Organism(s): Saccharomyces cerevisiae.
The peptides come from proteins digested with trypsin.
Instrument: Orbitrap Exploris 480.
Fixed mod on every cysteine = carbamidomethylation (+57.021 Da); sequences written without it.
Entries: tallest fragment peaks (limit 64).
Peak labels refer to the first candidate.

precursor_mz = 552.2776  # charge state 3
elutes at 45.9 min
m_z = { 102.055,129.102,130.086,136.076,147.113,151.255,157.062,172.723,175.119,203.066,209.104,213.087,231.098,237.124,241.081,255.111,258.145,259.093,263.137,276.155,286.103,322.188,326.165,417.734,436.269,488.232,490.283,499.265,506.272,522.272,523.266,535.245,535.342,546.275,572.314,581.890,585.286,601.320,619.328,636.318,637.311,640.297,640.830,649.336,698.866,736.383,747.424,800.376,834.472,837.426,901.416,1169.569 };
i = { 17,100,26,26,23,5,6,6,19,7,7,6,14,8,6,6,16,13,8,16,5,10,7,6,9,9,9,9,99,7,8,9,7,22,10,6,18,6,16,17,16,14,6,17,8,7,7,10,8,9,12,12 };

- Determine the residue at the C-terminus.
  Residue: lysine (K).

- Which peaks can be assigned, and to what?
  y1 147.113 | y2 276.155 | y4 490.283 | y5 619.328 | y6 747.424 | y7^2 417.734 | y8^2 499.265 | y10 1169.569 | y10^2 585.286 | y11^2 649.336 | y12^2 698.866 | b2 259.093 | y1-H2O 129.102 | y1-NH3 130.086 | y2-H2O 258.145 | y5-H2O 601.320 | y11-NH3^2 640.830 | b2-H2O 241.081 | b5-H2O^2 263.137 | b6-H2O 640.297 | a1 102.055 | a2 231.098 | precursor-H2O^3 546.275 | imm Y 136.076

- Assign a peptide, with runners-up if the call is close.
  EEVKGDYSKETIEK [99%]